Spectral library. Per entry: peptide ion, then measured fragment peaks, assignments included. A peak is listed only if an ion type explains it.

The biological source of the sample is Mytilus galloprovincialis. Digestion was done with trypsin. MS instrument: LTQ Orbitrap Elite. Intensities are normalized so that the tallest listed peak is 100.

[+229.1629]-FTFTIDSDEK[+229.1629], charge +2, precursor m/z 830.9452
120.080	3 = imm. F
230.170	100 = cleaved tag
349.243	15 = a1
350.172	2 = int. TFT
376.275	23 = y1
377.238	20 = b1
450.290	6 = a2
478.286	23 = b2
505.320	12 = y2
597.359	5 = a3
625.354	9 = b3
698.409	5 = a4
707.379	23 = y4
726.401	21 = b4
804.393	3 = y5-H2O
822.403	9 = y5
839.491	4 = b5
954.512	26 = b6
1018.524	3 = y7-H2O
1036.529	9 = y7
1183.601	10 = y8
1284.645	11 = y9
How sure: 0.99

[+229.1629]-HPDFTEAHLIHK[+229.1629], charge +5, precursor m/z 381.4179
102.055	6 = imm. E
110.071	100 = imm. H
120.081	29 = imm. F
181.108	3 = int. AH-CO
185.092	5 = int. PD-CO
209.103	10 = int. AH
213.087	10 = int. PD
223.155	9 = int. HL-CO
230.170	63 = cleaved tag
231.097	3 = int. TE
235.108	24 = int. DF-CO
251.150	10 = int. HL
263.101	1 = int. DF
320.134	3 = int. EAH-H2O
322.186	5 = int. AHL
338.145	4 = int. EAH
339.234	21 = a1
360.154	4 = int. PDF
364.233	4 = int. HLI
367.229	41 = b1
376.275	48 = y1
435.269	2 = int. AHLI
439.192	3 = int. TEAH
451.228	3 = int. EAHL
513.334	40 = y2
514.256	2 = b7++
579.307	8 = b3
626.418	30 = y3
661.282	3 = int. PDFTEA
698.376	2 = a4
726.375	4 = b4
739.501	16 = y4
956.473	3 = b6
1027.498	8 = b7
How sure: 0.99

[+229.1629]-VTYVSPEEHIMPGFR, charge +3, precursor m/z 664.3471
102.055	6 = imm. E
110.071	100 = imm. H
120.081	39 = imm. F
136.076	31 = imm. Y
155.082	7 = int. PG
175.119	33 = y1
199.108	7 = int. PE-CO
227.103	8 = int. PE
230.170	89 = cleaved tag
249.098	5 = int. EH-H2O
267.109	10 = int. EH
301.243	10 = a1
305.160	5 = y2-NH3
314.133	4 = int. SPE
322.188	4 = y2
329.238	19 = b1
356.146	8 = int. PEE
430.286	29 = b2
459.235	27 = y4-NH3
476.261	40 = y4
565.354	13 = a3
575.340	8 = b3-H2O
590.275	9 = y5-NH3
593.350	60 = b3
607.302	53 = y5
692.418	53 = b4
720.386	53 = y6
761.441	12 = b5-H2O
779.450	51 = b5
857.443	22 = y7
977.545	7 = a7
986.486	9 = y8
1005.549	15 = b7
1106.588	8 = a8
1115.521	6 = y9
1134.588	36 = b8
1212.573	18 = y10
1299.613	7 = y11
How sure: 0.99